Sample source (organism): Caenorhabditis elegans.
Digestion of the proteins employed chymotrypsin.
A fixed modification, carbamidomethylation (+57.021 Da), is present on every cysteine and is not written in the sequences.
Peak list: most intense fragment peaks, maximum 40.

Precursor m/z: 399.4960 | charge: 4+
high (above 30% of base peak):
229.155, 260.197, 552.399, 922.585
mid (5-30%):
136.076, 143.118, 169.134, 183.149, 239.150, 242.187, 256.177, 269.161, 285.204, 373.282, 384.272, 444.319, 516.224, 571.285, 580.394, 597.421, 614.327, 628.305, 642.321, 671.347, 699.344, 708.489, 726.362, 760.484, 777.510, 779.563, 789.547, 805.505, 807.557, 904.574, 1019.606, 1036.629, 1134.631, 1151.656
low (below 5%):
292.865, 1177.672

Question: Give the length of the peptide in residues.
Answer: Its length is 14 residues.

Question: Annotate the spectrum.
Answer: 260.197 (y2) | 373.282 (y3) | 444.319 (y4) | 256.177 (b2) | 384.272 (b3) | 580.394 (b5) | 708.489 (b6) | 807.557 (b7) | 922.585 (b8) | 1036.629 (b9) | 1151.656 (b10) | 242.187 (y2-H2O) | 239.150 (b2-NH3) | 789.547 (b7-H2O) | 904.574 (b8-H2O) | 1019.606 (b9-NH3) | 1134.631 (b10-NH3) | 552.399 (a5) | 779.563 (a7) | 285.204 (int(RK))

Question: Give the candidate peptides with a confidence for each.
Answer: VRKPVKVDNDAIKL
Estimated confidence: very high, 99%

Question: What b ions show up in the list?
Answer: b2, b3, b5, b6, b7, b8, b9 and b10.